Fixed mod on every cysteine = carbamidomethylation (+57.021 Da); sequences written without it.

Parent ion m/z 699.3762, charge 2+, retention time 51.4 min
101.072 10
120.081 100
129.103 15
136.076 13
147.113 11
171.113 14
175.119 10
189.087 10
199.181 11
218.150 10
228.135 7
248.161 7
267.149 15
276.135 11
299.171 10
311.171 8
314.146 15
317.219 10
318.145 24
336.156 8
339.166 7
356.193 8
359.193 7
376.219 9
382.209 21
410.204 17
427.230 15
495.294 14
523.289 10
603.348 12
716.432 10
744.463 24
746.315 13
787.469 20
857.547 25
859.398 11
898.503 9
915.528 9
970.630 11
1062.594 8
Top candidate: TSFFQALNIQTK, 0.99
Modifications: none
Precursor error: +2.0 ppm
Backbone bonds with an ion: 9 of 11
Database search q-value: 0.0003
Precursor neutral mass: 1396.738 Da
Fragment ions:
101.072 10 immonium Q
120.081 100 immonium F
129.103 15 y1-H2O
136.076 13 n/a
147.113 11 y1
171.113 14 n/a
175.119 10 n/a
189.087 10 b2
199.181 11 n/a
218.150 10 n/a
228.135 7 internal LN
248.161 7 y2
267.149 15 n/a
276.135 11 internal FQ
299.171 10 internal ALN
311.171 8 n/a
314.146 15 n/a
317.219 10 n/a
318.145 24 b3-H2O
336.156 8 b3
339.166 7 n/a
356.193 8 n/a
359.193 7 y3-NH3
376.219 9 y3
382.209 21 n/a
410.204 17 n/a
427.230 15 n/a
495.294 14 n/a
523.289 10 y9-NH3²⁺
603.348 12 y5
716.432 10 y6
744.463 24 n/a
746.315 13 n/a
787.469 20 y7
857.547 25 n/a
859.398 11 n/a
898.503 9 y8-NH3
915.528 9 y8
970.630 11 n/a
1062.594 8 y9
Likely co-fragmented peptide: LGANAILGVSLAVAK, charge 2, m/z 698.93; its peaks: b2 171.113, y2 218.150, y3 317.219, b4 356.193, b5 427.230, y8 744.463, y9 857.547, y10 970.630

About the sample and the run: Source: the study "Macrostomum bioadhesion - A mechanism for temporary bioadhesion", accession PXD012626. Species sampled: Macrostomum lignano. Sample details: strain: DV1; material: tail tissue; extract: deglycosylated. The protease used was trypsin. Which instrument and fragmentation? Q Exactive and HCD.